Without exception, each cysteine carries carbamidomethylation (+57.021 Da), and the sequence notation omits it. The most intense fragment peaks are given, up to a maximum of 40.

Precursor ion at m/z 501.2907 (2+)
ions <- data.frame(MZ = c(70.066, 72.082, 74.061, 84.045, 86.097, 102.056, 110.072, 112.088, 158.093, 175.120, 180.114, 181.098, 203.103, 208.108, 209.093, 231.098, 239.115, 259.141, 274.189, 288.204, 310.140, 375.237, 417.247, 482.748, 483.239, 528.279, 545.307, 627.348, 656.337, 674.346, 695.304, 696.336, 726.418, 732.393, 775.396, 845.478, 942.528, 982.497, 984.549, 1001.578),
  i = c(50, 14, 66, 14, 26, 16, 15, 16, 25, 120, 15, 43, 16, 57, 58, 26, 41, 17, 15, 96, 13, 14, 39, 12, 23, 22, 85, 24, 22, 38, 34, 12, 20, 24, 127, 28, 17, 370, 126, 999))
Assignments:
175.120 → y1 +R
375.237 → y3 +VT
732.393 → y6 +VEE
845.478 → y7 +I
627.348 → b5
726.418 → b6 +V
158.093 → y1-NH3
259.141 → y2-NH3
1001.578 → prec
72.082 → Imm-V
74.061 → Imm-T
84.045 → Imm-E-H2O
86.097 → Imm-L/I
102.056 → Imm-E
112.088 → Imm-R-NH3
Peptide candidates:
  RIVEEVTR (0.90)
Modified residues: none
Formula: C42H76N14O14
Error: +0.3 ppm
Bonds covered: 5 of 7
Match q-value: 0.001
Precursor neutral mass: 1000.567 Da
Residues the ladder does not order: V3-E5

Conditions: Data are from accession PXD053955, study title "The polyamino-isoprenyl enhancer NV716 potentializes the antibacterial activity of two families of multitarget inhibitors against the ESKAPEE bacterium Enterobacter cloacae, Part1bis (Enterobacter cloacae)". Material from Enterobacter cloacae was analysed. Recorded for this sample: strain: ATCC 23355; material: cell lysate; extract: streptavidin enrichment of click-labelled proteins. The peptides result from digestion with trypsin. Note that the instrument was Q Exactive Plus. Fragment peaks have been charge-reduced to 1+ wherever their charge could be determined.